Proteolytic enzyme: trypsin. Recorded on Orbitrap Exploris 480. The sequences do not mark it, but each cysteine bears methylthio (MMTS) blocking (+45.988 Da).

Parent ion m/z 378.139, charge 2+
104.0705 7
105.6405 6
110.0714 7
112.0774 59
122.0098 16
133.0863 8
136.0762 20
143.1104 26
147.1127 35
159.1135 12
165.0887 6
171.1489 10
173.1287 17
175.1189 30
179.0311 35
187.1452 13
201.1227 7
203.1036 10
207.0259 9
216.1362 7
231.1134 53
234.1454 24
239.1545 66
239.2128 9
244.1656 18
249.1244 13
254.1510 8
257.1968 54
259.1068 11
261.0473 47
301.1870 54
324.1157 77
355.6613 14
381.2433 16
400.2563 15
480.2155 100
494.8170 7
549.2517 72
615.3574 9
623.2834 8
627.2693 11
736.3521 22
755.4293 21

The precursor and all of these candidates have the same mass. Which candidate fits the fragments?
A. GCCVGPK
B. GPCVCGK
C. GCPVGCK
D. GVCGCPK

Answer: A
How many b and y ions does each candidate match? 6 for A, 1 for B, 3 for C and 2 for D.

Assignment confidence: 99%
Assignments: 549.2517: y5; 301.1870: y3; 147.1127: y1; 179.0311: a2; 244.1656: y2; 400.2563: y4; 207.0259: b2; 254.1510: internal VGP